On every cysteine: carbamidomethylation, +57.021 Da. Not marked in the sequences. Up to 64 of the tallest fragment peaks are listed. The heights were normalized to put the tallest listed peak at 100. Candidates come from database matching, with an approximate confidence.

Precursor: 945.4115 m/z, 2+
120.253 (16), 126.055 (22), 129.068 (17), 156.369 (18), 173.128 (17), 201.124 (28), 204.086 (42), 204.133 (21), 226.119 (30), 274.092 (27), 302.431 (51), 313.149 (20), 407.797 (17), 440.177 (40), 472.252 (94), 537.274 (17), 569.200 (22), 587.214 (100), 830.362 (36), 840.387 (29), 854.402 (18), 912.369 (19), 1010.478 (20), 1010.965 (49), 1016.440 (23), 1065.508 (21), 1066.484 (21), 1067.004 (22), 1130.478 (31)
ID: SLTEEAENWGDGEPNNK (0.90)
Mods: none
Chemical formula: C78H116N22O33
Calculated monoisotopic mass: 1888.8075 Da
Precursor mass error: +0.5 ppm
Intensity explained: 26%
Cleavages seen: 5 of 16
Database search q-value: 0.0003
Source protein: L-selectin (SELL, P14151)
Fragment annotation: 173.13 a2; 201.12 b2; 472.25 y4; 830.36 y8; 1016.44 y9; 1130.48 y10

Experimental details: Taxon: Homo sapiens. Conditions of this sample: material: synovial fluid; clinical group: knee osteoarthritis. Digestion enzyme: trypsin. Data were collected with HCD fragmentation on Q Exactive HF-X.